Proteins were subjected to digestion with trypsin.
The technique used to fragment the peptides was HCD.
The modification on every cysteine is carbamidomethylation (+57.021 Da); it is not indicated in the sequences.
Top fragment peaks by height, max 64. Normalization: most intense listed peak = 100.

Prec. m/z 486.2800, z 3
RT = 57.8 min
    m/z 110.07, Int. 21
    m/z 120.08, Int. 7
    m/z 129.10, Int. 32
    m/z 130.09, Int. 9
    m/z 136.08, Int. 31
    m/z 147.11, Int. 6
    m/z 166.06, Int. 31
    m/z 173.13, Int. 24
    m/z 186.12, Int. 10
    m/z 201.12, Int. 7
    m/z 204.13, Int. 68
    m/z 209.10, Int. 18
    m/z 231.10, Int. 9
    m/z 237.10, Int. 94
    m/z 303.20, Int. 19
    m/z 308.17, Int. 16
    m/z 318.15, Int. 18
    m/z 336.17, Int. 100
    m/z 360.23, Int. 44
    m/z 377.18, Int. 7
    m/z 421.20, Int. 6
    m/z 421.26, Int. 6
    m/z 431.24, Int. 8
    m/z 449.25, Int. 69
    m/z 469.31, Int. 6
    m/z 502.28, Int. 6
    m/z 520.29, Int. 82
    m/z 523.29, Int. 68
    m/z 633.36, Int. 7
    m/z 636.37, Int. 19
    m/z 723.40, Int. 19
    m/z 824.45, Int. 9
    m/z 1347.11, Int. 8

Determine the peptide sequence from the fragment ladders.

In neutral form, the 3+ precursor at m/z 486.2800 has a mass of 1455.818 Da.

y ions in order from the C-terminus, measured from water plus a proton (19.018):
y1 147.11: +128.09 = K
y2 204.13: +57.02 = G
y3 303.20: +99.07 = V
y4 360.23: +57.03 = G
y5 523.29: +163.06 = Y
y6 636.37: +113.08 = L/I
y7 723.40: +87.03 = S
y8 824.45: +101.05 = T
The gap from the last y ion to the whole peptide (MH+) is 632.38, which corresponds to a stretch of undetermined residues

b ions, from the N-terminus, starting at a proton (1.007):
b1 166.06: +165.05 = H with the terminal +27.99
b2 237.10: +71.04 = A
b3 336.17: +99.07 = V
b4 449.25: +113.08 = L/I
b5 520.29: +71.04 = A

From b 520.29, y 824.45 and the neutral mass: 113.09 = L/I

The matched sequence, [+27.9949]-HAVIALTSIYGVGK, has a theoretical mass of 1455.809 Da. The ladders do not distinguish L from I.

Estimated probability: 90%
Peaks accounted for:
y1: 147.11
y2: 204.13
y3: 303.20
y4: 360.23
y5: 523.29
y6: 636.37
y7: 723.40
y8: 824.45
b1: 166.06
b2: 237.10
b3: 336.17
b4: 449.25
b5: 520.29
y1-H2O: 129.10
y1-NH3: 130.09
y2-H2O: 186.12
b3-H2O: 318.15
b4-H2O: 431.24
b5-H2O: 502.28
a2: 209.10
a3: 308.17
int. SI-CO: 173.13
int. SI: 201.12
int. YGVG: 377.18
immonium H: 110.07
immonium Y: 136.08